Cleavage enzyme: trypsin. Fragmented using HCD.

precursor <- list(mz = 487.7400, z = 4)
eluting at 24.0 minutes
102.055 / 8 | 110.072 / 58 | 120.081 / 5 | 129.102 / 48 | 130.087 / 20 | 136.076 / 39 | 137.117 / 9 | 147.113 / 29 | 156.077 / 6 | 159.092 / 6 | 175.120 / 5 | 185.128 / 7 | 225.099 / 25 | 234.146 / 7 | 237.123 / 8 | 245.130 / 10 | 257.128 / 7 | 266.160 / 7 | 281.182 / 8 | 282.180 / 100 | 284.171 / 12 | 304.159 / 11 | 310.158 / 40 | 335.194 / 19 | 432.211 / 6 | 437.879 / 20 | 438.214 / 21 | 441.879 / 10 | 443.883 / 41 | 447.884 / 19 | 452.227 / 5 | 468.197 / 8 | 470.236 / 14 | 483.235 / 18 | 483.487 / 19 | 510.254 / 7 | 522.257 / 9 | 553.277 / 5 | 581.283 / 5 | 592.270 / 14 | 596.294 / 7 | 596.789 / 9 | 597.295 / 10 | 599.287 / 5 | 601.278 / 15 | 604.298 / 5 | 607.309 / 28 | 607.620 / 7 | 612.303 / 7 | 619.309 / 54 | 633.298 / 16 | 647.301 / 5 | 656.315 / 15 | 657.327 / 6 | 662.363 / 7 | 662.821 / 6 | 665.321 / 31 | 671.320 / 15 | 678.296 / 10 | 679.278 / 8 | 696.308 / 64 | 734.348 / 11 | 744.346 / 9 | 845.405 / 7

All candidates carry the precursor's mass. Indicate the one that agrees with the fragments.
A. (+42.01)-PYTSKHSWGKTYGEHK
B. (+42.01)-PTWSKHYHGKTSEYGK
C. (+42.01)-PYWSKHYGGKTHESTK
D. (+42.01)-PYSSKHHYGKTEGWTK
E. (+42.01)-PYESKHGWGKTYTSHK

(+42.01)-PYTSKHSWGKTYGEHK, listed as A.

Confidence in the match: 0.99
Peak assignments: 102.055 is imm(E), 110.072 is imm(H), 129.102 is y1-18, 130.087 is y1-17, 136.076 is imm(Y), 147.113 is y1, 159.092 is imm(W), 225.099 is HS internal, 266.160 is y2-18, 284.171 is y2, 310.158 is b5(2+), 443.883 is y11(3+), 452.227 is y4-18, 468.197 is HSWG internal, 470.236 is y4, 483.235 is precursor-18(4+), 483.487 is precursor-17(4+), 553.277 is y9(2+), 596.789 is y10(2+), 597.295 is y10(2+) isotope, 599.287 is b10-17(2+), 601.278 is b15(3+), 619.309 is b5, 633.298 is y5, 656.315 is y11-18(2+), 665.321 is y11(2+), 734.348 is y6